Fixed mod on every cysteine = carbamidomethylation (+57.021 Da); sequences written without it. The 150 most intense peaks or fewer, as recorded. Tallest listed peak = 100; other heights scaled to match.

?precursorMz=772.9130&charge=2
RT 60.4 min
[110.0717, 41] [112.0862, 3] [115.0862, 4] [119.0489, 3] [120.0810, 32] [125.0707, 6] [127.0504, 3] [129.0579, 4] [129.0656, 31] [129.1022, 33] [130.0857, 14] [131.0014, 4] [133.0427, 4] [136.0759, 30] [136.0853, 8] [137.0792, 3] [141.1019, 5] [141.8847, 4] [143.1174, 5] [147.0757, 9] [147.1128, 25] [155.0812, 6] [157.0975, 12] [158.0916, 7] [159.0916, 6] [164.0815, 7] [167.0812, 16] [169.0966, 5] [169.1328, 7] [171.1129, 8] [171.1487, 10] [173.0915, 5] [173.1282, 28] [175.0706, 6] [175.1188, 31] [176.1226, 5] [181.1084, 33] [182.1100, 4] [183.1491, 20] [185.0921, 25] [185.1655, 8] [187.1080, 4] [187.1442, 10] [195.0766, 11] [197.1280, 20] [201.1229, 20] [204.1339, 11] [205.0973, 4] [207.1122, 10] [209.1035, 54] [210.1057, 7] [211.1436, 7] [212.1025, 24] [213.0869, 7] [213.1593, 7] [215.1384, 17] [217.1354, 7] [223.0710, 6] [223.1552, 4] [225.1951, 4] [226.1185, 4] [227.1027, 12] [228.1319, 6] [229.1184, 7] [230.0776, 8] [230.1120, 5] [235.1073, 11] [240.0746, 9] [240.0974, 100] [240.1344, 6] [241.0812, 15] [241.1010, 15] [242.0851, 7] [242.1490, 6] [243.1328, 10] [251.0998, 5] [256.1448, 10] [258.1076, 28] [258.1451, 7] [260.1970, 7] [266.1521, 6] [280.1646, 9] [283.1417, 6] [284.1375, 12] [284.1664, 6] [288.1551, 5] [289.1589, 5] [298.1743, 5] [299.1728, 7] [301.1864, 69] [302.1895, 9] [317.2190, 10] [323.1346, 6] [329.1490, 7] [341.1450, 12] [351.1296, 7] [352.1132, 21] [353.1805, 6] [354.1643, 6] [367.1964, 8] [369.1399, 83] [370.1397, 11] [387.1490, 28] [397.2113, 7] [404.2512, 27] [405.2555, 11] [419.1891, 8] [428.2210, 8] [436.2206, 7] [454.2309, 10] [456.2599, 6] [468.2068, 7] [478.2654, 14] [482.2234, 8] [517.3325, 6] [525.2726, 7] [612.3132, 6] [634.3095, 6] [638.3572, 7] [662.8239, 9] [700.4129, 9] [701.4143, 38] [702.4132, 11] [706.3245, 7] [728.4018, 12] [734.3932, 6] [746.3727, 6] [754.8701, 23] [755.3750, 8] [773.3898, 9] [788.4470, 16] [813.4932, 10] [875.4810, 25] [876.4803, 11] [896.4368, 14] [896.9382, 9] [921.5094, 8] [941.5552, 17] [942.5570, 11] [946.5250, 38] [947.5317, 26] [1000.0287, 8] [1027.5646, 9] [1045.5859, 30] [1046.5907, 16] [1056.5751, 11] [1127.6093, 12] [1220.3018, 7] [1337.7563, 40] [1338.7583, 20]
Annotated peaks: 147.11: y1+ +K; 260.20: y2+ +L; 317.22: y3+ +G; 404.25: y4+ +S; 517.33: y5+ +L; 701.41: y7+ +PS; 788.45: y8+ +S; 875.48: y9+ +S; 946.53: y10+ +A; 1045.59: y11+ +V; 258.11: b2+ +EQ; 387.15: b3+ +E; 129.10: y1-H2O+; 130.09: y1-NH3+; 1027.56: y11-H2O+; 240.10: b2-H2O+; 241.08: b2-NH3+; 369.14: b3-H2O+; 482.22: b4-H2O+; 230.11: a2+; 240.13: internal VAS-H2O; 258.15: internal VAS; 280.16: internal PSL-H2O; 288.16: internal SLS; 298.17: internal PSL; 241.10: b2-H2O+ 13C; 370.14: b3-H2O+ 13C; 405.26: y4+ 13C; 702.41: y7+ 13C; 876.48: y9+ 13C; 947.53: y10+ 13C; 1046.59: y11+ 13C
Putative peptide: EQEIVASSPSLSGLK, 0.99
Formula: C66H113N17O25
Calculated mass: 1543.8094 Da
Error: +1.4 ppm
Matched intensity: 34%
Bond coverage: 12 of 14
Stretches of unproven order: E1-Q2, P9-S10
Further peaks fit a co-eluting peptide: HAPLADQILAGNAVR/2 at m/z 773.43, with 175.12: y1+; 209.10: b2+; 700.41: y7+; 813.49: y8+; 941.56: y9+; 1056.58: y10+; 1127.61: y11+; 1337.76: y13+

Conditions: Sample organism: Homo sapiens. Digestion of the proteins employed trypsin. Run on Q Exactive, fragmented with HCD.